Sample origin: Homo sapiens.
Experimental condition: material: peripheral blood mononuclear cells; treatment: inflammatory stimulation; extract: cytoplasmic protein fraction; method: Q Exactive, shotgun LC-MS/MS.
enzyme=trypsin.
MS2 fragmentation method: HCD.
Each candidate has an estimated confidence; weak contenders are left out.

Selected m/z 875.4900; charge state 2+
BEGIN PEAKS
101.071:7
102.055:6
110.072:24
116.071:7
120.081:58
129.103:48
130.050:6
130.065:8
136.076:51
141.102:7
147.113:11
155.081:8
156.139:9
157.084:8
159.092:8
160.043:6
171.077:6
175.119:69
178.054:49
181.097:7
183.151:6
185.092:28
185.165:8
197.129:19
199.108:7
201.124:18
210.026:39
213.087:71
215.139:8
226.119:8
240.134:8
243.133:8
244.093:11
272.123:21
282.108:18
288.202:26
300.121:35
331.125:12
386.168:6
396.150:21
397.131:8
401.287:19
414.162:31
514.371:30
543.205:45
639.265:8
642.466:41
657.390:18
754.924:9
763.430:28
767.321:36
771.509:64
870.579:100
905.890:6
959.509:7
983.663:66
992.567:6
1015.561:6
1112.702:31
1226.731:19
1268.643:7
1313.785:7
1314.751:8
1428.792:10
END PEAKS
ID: [Gln->pyro-Glu]-QLPDSNEIVEKLLLR
How sure: 99%
Molecular formula: C78H132N20O25 | Monoisotopic mass: 1748.9672 Da | Mass error: -1.0 ppm | Share of listed intensity explained: 63% | Bonds covered: 13 of 14 | Taxon: Homo sapiens | Precursor neutral mass: 1748.965 Da | Order not shown by the fragments: Q1-L2
Peak labels:
immonium Q: 101.071
immonium E: 102.055
y1: 175.119
int(PD-CO): 185.092
a2: 197.129
int(PD): 213.087
int(EI-CO): 215.139
int(EI): 243.133
int(NE): 244.093
int(PDS-H2O): 282.108
y2: 288.202
int(PDS): 300.121
int(SNE): 331.125
y3: 401.287
int(PDSN): 414.162
y4: 514.371
int(PDSNE): 543.205
y5: 642.466
y11++: 657.390
y13-NH3++: 754.924
y13++: 763.430
b7: 767.321
y6: 771.509
y7: 870.579
y8: 983.663
y9: 1112.702
y10: 1226.731
y11: 1313.785
y12: 1428.792